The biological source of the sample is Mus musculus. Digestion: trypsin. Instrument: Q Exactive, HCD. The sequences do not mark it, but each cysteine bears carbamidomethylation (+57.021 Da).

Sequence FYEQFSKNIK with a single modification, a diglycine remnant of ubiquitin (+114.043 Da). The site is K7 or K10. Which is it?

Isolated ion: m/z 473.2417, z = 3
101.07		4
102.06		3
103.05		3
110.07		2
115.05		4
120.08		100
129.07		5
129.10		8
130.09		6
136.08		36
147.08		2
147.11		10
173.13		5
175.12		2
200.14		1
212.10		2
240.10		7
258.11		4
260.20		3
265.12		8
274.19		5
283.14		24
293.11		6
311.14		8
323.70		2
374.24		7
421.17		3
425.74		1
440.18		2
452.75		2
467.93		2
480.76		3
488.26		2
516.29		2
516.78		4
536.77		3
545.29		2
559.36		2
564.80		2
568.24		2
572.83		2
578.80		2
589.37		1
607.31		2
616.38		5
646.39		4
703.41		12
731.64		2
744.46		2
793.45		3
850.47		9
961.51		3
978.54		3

With the modification at K7, the peptide reads FYEQFSK(+114.04)NIK. Ion evidence (y1 at 147.11 and y2 at 260.20) fits K7, not K10.

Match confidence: 99%
Interpreted peaks:
- y1, 147.11
- y2, 260.20
- y3, 374.24
- y4, 616.38
- y5, 703.41
- y6, 850.47
- y6^2, 425.74
- y7, 978.54
- b2, 311.14
- b3, 440.18
- b4, 568.24
- y1-H2O, 129.10
- y1-NH3, 130.09
- y7-NH3, 961.51
- y7-H2O^2, 480.76
- y8-H2O^2, 545.29
- a2, 283.14
- EQ-H2O internal, 240.10
- EQ internal, 258.11
- YE-CO internal, 265.12
- YE internal, 293.11
- YEQ internal, 421.17
- Imm-Q, 101.07
- Imm-E, 102.06
- Imm-F, 120.08
- Imm-Y, 136.08